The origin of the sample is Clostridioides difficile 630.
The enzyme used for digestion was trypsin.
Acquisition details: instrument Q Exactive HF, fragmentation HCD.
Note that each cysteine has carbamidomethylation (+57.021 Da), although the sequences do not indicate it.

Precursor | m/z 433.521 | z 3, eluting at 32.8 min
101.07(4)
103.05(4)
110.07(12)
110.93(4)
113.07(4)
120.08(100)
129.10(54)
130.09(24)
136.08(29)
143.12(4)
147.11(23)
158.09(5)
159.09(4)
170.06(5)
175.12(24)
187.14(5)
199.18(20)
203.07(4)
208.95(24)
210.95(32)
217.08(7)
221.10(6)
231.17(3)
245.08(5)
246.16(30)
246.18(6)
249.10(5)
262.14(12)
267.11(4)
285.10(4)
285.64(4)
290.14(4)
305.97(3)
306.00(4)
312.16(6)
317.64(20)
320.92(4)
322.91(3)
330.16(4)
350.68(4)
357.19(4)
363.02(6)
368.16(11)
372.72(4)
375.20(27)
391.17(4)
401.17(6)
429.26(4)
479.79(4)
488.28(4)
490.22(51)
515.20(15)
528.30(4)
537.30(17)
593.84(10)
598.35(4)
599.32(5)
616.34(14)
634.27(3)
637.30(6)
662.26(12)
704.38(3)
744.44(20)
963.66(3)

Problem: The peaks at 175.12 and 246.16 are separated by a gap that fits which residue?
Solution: Spacing 71.04 -> alanine (A), residue mass 71.04.

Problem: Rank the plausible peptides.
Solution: TEHM(ox)FFDEAR
Confidence: confident, 99%
Competing matches: none close

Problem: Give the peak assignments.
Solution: immonium H 110.07 | immonium F 120.08 | y1-NH3+ 158.09 | y1+ 175.12 | y2+ 246.16 | y3-H2O+ 357.19 | b3+ 368.16 | y3+ 375.20 | y4+ 490.22 | b4+ 515.20 | a5+ 634.27 | y5+ 637.30 | b5+ 662.26

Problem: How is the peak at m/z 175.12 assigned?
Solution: The ion observed at m/z 175.12 is y1+. It represents the last residue (R), charge 1+.

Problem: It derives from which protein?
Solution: Pyruvate, phosphate dikinase (ppdK, Q181Z4), residues 563 to 572.